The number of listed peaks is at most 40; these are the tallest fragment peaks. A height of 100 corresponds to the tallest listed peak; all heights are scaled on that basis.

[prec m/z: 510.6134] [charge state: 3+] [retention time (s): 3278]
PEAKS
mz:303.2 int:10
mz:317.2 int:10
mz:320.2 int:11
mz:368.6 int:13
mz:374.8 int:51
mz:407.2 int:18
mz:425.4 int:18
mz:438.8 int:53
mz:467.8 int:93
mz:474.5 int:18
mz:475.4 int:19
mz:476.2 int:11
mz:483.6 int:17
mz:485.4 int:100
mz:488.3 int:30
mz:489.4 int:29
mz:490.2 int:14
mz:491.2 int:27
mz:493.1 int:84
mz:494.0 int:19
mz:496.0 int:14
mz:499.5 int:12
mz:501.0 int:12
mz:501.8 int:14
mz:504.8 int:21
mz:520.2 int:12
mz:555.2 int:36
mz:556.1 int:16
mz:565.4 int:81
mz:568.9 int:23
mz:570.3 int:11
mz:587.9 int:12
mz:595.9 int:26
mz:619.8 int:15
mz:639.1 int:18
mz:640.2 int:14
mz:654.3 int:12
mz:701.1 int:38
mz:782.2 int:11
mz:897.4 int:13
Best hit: RLHLLDQVFC[Carbamidomethyl]TK
Conf.: secure
Runners-up: none in contention
Cleavages seen: 6 of 11 | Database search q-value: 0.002 | Observed mass: 1528.818 Da | Order taken from the database: R1-H3, F9-K12
Marked peaks: b5++ 317.2, b6++ 374.8, b3 407.2, b7++ 438.8, b8++ 488.3, precursor-H2O+++ 504.8, b4 520.2, y4 555.2, y4 isotope 556.1, y5 654.3, y6 782.2, y7 897.4

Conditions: The peptides result from digestion with trypsin. The spectra were recorded with CID fragmentation. The fragment scans are low resolution (about ±0.5 m/z).